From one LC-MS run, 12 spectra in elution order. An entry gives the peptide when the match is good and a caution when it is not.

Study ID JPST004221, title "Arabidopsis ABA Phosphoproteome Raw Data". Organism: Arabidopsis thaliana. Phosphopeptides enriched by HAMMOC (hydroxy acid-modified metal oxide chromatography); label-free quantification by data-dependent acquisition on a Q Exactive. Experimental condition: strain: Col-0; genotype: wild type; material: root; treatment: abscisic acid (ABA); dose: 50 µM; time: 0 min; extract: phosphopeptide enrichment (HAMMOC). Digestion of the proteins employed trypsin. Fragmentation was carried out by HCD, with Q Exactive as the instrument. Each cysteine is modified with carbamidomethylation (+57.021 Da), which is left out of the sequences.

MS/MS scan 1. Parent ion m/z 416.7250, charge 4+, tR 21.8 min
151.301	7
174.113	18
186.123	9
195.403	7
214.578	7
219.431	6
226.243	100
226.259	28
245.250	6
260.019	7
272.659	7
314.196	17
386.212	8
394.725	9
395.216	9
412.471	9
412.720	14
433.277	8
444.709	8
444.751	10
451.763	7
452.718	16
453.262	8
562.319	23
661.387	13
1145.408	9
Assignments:
433.277	y4
562.319	y5
661.387	y6
452.718	b8^2+
272.659	y5-H2O^2+
453.262	b9-H3PO4^2+
412.471	precursor-NH3^4+
412.720	precursor-NH3^4+ M+1
Best candidate: KKPAS[Phospho]PSQVVETGKK
Reliability: 0.75
Alternative assignments: KKPASPS[Phospho]QVVETGKK, 0.15
Same sequence; the site is what is uncertain.

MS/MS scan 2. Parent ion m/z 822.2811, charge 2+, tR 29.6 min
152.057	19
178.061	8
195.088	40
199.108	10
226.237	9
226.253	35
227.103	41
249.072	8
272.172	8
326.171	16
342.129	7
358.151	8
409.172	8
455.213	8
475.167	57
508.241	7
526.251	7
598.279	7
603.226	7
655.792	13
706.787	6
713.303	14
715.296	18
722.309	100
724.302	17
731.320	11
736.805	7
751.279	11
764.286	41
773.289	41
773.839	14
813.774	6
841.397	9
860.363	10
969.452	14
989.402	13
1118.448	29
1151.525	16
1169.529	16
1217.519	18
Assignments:
603.226	y4
195.088	b2
358.151	b3
773.289	precursor-H3PO4^2+
813.774	precursor-NH3^2+
Best candidate: GHYDDNS[Phospho]ATS[Phospho]FNR
Reliability: 0.50
Alternative assignments: GHYDDNSAT[Phospho]S[Phospho]FNR, 0.35; GHYDDNS[Phospho]AT[Phospho]SFNR, 0.05
Same sequence; the site is what is uncertain.

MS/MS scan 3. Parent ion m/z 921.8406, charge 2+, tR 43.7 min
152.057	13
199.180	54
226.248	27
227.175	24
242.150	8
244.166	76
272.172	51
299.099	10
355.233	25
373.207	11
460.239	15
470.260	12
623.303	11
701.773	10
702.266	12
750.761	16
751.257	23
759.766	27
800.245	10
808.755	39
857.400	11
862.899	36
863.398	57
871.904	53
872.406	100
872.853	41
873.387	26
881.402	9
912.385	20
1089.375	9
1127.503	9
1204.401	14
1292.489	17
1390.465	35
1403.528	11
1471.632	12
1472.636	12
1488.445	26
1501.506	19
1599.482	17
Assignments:
244.166	y2
373.207	y3
460.239	y4
623.303	y5
1488.445	y12
808.755	y13^2+
227.175	b2
355.233	b3
1089.375	y9-H3PO4
1204.401	y10-H3PO4
1390.465	y12-H3PO4
759.766	y13-H3PO4^2+
800.245	y13-NH3^2+
199.180	a2
872.853	precursor-H3PO4^2+
242.150	internal IQ
Best candidate: IIQGEDS[Phospho]DS[Phospho]DYSEPK
Reliability: 0.98
PTMs: phosphorylation on S7 and phosphorylation on S9 | Theoretical neutral mass: 1841.6646 Da

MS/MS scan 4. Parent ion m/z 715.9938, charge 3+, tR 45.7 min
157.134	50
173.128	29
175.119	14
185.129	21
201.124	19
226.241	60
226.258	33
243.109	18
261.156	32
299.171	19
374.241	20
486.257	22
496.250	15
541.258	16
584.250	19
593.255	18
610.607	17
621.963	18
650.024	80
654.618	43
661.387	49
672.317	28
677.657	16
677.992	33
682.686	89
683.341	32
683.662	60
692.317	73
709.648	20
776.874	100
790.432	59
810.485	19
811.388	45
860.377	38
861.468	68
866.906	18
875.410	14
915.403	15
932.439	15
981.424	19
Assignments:
175.119	y1
692.317	y5
776.874	y14^2+
860.377	y15^2+
981.424	y17^2+
654.618	y17^3+
185.129	b2
299.171	b3
811.388	y15-H3PO4^2+
875.410	y16-H3PO4^2+
915.403	y16-H2O^2+
932.439	y17-H3PO4^2+
496.250	b5-H3PO4
157.134	a2
Best candidate: ALNQS[Phospho]PSSSSSSLKPCPYR
Reliability: 0.80
Alternative assignments: something unlisted, 0.20

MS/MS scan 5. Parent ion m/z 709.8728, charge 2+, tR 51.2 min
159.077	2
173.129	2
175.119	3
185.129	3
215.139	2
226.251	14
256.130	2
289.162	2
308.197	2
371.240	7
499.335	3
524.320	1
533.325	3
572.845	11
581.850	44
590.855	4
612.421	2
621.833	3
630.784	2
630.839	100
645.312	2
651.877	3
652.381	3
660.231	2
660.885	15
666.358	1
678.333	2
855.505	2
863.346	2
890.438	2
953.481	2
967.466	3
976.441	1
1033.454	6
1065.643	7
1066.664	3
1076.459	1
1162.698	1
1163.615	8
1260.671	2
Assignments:
175.119	y1
371.240	y3
499.335	y4
612.421	y5
953.481	y8
1163.615	y10
1260.671	y11
630.839	y11^2+
666.358	y12^2+
159.077	b2
256.130	b3
855.505	y8-H3PO4
1065.643	y10-H3PO4
533.325	y10-H3PO4^2+
1162.698	y11-H3PO4
581.850	y11-H3PO4^2+
621.833	y11-H2O^2+
660.885	precursor-H3PO4^2+
308.197	internal PPL
Best candidate: SAPPLS[Phospho]SSIKPVR
Reliability: 0.45
Alternative assignments: SAPPLSS[Phospho]SIKPVR, 0.30; SAPPLSSS[Phospho]IKPVR, 0.25
Same sequence; the site is what is uncertain.

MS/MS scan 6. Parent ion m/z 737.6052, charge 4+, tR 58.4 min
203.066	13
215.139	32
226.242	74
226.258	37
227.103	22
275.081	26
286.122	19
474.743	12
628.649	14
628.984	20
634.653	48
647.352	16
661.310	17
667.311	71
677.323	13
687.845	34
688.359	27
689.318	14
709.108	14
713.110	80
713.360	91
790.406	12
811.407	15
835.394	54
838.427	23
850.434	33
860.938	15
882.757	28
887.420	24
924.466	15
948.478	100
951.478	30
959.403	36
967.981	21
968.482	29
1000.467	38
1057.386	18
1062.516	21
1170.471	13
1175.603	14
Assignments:
887.420	y16^2+
1000.467	y18^2+
667.311	y18^3+
882.757	y24^3+
203.066	b2
835.394	b8
948.478	b9
474.743	b9^2+
687.845	y13-H3PO4^2+
838.427	y16-H3PO4^2+
951.478	y18-H3PO4^2+
713.110	precursor-H3PO4^4+
227.103	internal PE
647.352	internal PEHVAI
713.360	precursor-H3PO4^4+ M+1
Best candidate: SDVPEHVAIPETTVPKEESTGTSS[Phospho]NKK
Reliability: 0.20
Alternative assignments: SDVPEHVAIPETTVPKEESTGTS[Phospho]SNKK, 0.20; SDVPEHVAIPETTVPKEES[Phospho]TGTSSNKK, 0.10; SDVPEHVAIPETTVPKEESTGT[Phospho]SSNKK, 0.05; something unlisted, 0.45
Same sequence; the site is what is uncertain.

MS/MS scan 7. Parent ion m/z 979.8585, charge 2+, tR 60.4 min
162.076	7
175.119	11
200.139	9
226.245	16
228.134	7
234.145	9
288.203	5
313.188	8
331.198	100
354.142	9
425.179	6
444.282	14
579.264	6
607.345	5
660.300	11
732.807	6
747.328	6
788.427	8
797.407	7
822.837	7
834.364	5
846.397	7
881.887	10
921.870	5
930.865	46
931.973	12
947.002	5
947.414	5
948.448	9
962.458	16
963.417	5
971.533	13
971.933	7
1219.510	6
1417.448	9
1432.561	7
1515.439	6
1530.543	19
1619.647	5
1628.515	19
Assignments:
234.145	y2
331.198	y3
444.282	y4
607.345	y5
354.142	b3
425.179	b4
1515.439	b12
1628.515	b13
313.188	y3-H2O
822.837	y14-H3PO4^2+
1417.448	b12-H3PO4
1530.543	b13-H3PO4
930.865	precursor-H3PO4^2+
Best candidate: SEHADS[Phospho]DS[Phospho]DTFYIPSK
Reliability: 0.50
Alternative assignments: SEHADS[Phospho]DSDT[Phospho]FYIPSK, 0.20; SEHADSDS[Phospho]DT[Phospho]FYIPSK, 0.15
Same sequence; the site is what is uncertain.

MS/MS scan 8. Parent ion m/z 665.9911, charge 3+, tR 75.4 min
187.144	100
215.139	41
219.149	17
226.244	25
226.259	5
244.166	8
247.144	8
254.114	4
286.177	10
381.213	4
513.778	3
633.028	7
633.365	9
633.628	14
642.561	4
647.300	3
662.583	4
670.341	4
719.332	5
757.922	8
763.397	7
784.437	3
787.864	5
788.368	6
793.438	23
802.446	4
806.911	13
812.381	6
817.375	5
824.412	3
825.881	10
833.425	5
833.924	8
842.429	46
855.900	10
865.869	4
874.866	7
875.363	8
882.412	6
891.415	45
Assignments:
381.213	y3
719.332	y11^2+
812.381	y13^2+
855.900	y14^2+
891.415	y15^2+
215.139	b2
286.177	b3
670.341	y11-H3PO4^2+
763.397	y13-H3PO4^2+
806.911	y14-H3PO4^2+
842.429	y15-H3PO4^2+
882.412	y15-H2O^2+
187.144	a2
Best candidate: TLASSVILS[Phospho]PRKS[Phospho]DFSK
Reliability: 0.80
Alternative assignments: TLASSVILS[Phospho]PRKSDFS[Phospho]K, 0.05; something unlisted, 0.15
Same sequence; the site is what is uncertain.

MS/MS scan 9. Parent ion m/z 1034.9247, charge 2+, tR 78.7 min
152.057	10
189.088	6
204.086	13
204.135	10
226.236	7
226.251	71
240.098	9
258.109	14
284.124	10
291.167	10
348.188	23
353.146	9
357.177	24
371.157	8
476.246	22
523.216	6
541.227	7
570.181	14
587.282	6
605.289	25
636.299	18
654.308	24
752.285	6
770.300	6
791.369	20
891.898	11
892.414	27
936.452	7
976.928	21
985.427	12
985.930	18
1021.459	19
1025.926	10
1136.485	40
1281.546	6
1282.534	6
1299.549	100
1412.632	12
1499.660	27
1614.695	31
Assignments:
204.135	y2
291.167	y3
348.188	y4
476.246	y5
605.289	y6
791.369	y7
892.414	y8
1021.459	y9
1136.485	y10
1299.549	y11
1412.632	y12
1499.660	y13
1614.695	y14
189.088	b2
570.181	b5
770.300	b7
587.282	y6-H2O
1281.546	y11-H2O
1282.534	y11-NH3
891.898	y16-H3PO4^2+
258.109	b3-H3PO4
357.177	b4-H3PO4
752.285	b7-H2O
985.930	precursor-H3PO4^2+
1025.926	precursor-H2O^2+
Best candidate: TSS[Phospho]VDSIYDETWEQGSGK
Reliability: 0.95
PTMs: phosphorylation on S3 | Theoretical neutral mass: 2067.8310 Da

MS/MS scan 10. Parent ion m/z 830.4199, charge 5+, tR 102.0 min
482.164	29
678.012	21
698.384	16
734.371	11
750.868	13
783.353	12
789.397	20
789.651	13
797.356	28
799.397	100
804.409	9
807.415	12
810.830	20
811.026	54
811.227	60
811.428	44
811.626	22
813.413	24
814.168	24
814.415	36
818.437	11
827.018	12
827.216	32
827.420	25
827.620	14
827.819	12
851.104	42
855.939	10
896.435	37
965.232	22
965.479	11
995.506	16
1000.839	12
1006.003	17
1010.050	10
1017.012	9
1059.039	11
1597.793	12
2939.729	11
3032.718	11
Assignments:
783.353	y7
896.435	y8
995.506	y9
750.868	y14^2+
1597.793	y15
799.397	y15^2+
855.939	y16^2+
678.012	y19^3+
1059.039	b21^2+
813.413	b24^3+
851.104	b25^3+
698.384	b14-H3PO4^2+
1010.050	b21-H3PO4^2+
810.830	precursor-H3PO4^5+
827.018	precursor-NH3^5+
811.026	precursor-H3PO4^5+ M+1
811.227	precursor-H3PO4^5+ M+2
811.428	precursor-H3PO4^5+ M+3
827.216	precursor-NH3^5+ M+1
827.420	precursor-NH3^5+ M+2
827.620	precursor-NH3^5+ M+3
Best candidate: KYGPDGTVVALS[Phospho]PKPISSAPAPSHLPPPSSHVIDFSASEK
Reliability: 0.35
Alternative assignments: KYGPDGT[Phospho]VVALSPKPISSAPAPSHLPPPSSHVIDFSASEK, 0.20; something unlisted, 0.45
Same sequence; the site is what is uncertain.

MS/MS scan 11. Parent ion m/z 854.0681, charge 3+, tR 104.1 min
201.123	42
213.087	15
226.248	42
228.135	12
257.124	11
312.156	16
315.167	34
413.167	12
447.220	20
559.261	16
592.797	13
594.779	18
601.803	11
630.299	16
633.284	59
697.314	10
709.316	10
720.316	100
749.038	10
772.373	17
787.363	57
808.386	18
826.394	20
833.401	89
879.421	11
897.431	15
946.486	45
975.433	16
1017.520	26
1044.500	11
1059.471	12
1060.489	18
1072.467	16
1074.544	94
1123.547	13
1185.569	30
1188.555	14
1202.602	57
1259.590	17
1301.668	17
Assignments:
1072.467	y9
1185.569	y10
975.433	y17^2+
787.363	y21^3+
201.123	b2
1059.471	b10-H2O
Best candidate: SLPDVVTS[Phospho]PTQGLISVEEDNHSR
Reliability: 0.40
Alternative assignments: SLPDVVT[Phospho]SPTQGLISVEEDNHSR, 0.10; SLPDVVTSPT[Phospho]QGLISVEEDNHSR, 0.05; something unlisted, 0.45
Same sequence; the site is what is uncertain.
Looks chimeric with: SINPDEAVAYGAAVQGAILSGEGNEK [z=3] - b3 315.167, y4 447.220, y6 633.284, y7 720.316, b8 826.394, y8 833.401, b9 897.431, y9 946.486, y10 1017.520, b10 1060.489, y11 1074.544, b12 1188.555, y12 1202.602, b13 1259.590, y13 1301.668

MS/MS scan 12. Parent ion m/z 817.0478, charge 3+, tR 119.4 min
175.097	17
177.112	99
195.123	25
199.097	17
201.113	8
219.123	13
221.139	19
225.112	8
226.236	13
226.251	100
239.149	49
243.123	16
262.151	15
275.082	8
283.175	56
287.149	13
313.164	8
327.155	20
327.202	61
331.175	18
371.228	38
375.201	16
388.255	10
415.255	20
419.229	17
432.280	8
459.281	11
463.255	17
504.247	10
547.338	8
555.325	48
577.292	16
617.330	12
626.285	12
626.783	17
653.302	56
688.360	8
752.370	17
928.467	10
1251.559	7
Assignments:
262.151	y2
653.302	y5
327.155	y5^2+
752.370	y6
1251.559	y10
626.285	y10^2+
504.247	b5
617.330	b6
688.360	b7
555.325	y5-H3PO4
928.467	y8-H3PO4
577.292	y10-H3PO4^2+
626.783	y10^2+ M+1
Best candidate: IADFGLATFFDPQNCVPLT[Phospho]SR
Reliability: 0.75
Alternative assignments: IADFGLATFFDPQNCVPLTS[Phospho]R, 0.15
Same sequence; the site is what is uncertain.